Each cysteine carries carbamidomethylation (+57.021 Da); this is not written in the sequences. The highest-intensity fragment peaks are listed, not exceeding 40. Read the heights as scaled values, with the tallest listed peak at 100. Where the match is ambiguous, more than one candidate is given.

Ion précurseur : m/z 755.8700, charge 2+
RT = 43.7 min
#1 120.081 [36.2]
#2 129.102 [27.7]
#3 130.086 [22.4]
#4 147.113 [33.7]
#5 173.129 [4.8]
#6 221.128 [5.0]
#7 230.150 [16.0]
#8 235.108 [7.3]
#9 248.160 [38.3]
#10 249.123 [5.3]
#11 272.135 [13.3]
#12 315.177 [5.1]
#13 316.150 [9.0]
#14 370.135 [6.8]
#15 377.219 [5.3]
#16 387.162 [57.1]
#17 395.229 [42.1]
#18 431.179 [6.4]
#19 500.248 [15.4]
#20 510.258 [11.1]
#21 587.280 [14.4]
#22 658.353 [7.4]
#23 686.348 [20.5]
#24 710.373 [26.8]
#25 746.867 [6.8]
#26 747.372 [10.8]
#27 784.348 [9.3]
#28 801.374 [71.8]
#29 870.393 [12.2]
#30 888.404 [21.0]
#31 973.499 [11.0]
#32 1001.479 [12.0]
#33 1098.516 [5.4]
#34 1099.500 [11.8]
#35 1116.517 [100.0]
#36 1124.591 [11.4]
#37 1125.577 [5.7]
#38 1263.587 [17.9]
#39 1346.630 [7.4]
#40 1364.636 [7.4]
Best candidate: RDDISVDSLDFTK
Probability correct: 99%
Calculated monoisotopic mass: 1509.7311 Da
Measured neutral mass: 1509.725 Da
Residues the ladder does not order: R1-D2
Fragment annotation: 147.113 [y1] | 248.160 [y2] | 395.229 [y3] | 510.258 [y4] | 710.373 [y6] | 1124.591 [y10] | 272.135 [b2] | 387.162 [b3] | 500.248 [b4] | 587.280 [b5] | 686.348 [b6] | 801.374 [b7] | 888.404 [b8] | 1001.479 [b9] | 1116.517 [b10] | 1263.587 [b11] | 1364.636 [b12] | 129.102 [y1-H2O] | 130.086 [y1-NH3] | 230.150 [y2-H2O] | 377.219 [y3-H2O] | 370.135 [b3-NH3] | 784.348 [b7-NH3] | 870.393 [b8-H2O] | 1098.516 [b10-H2O] | 1099.500 [b10-NH3] | 1346.630 [b12-H2O] | 658.353 [a6] | 973.499 [a9] | 746.867 [parent-H2O 2+] | 221.128 [internal-FT-CO] | 249.123 [internal-FT] | 316.150 [internal-DIS] | 431.179 [internal-DDIS] | 120.081 [F immonium] | 747.372 [parent-H2O 2+ 13C]

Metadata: Organism of origin: Homo sapiens. Digested with trypsin. Fragmentation used: HCD.